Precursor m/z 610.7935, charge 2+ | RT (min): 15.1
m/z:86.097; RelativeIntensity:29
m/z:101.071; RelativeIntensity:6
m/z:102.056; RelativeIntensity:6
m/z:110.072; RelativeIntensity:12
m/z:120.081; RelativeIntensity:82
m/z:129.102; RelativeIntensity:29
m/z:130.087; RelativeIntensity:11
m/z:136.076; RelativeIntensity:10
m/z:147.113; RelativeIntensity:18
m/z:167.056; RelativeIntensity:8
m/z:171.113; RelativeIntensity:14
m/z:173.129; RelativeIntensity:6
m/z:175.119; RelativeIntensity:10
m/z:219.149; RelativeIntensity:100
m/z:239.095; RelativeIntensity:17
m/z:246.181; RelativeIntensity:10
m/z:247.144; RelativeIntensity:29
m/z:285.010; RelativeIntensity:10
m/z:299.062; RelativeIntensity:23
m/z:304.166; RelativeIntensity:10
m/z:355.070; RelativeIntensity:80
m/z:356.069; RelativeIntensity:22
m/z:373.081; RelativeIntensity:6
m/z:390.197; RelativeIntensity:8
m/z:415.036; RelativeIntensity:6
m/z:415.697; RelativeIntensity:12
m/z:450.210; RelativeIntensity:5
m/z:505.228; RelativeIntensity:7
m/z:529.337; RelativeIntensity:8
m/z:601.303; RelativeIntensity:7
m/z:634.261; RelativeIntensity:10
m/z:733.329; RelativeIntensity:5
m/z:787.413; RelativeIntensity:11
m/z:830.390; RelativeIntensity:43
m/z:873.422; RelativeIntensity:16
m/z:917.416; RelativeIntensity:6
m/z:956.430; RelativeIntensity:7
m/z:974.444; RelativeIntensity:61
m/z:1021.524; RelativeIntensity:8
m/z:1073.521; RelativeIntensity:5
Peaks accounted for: 147.113 -> y1 +K; 390.197 -> y3 +NE; 505.228 -> y4 +D; 634.261 -> y5 +E; 733.329 -> y6 +V; 830.390 -> y7 +P; 415.697 -> y7++; 917.416 -> y8 +S; 974.444 -> y9 +G; 1073.521 -> y10 +V; 247.144 -> b2 +FV; 304.166 -> b3 +G; 129.102 -> y1-H2O; 130.087 -> y1-NH3; 450.210 -> y8-H2O++; 956.430 -> y9-H2O; 219.149 -> a2; 102.056 -> imm(E); 120.081 -> imm(F)
Top hit: FVGSPVEDNEK, probability 0.99
Chemical formula: C53H81N13O20
Calculated mass: 1219.5721 Da
Mass error: +0.3 ppm
Share of listed intensity explained: 59%
Cleavages seen: 9 of 10
From protein: 26S proteasome non-ATPase regulatory subunit 4 (PSMD4, P55036)
Species: Homo sapiens
Precursor neutral mass: 1219.572 Da
Order not shown by the fragments: N9-E10

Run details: The sample is from Homo sapiens. Conditions of this sample: run type: fraction series; strain: Hep3B; material: cells; health: hepatocellular carcinoma; method: Q Exactive, data-dependent LC-MS/MS; fraction: fraction 21. Spectra were acquired by HCD fragmentation.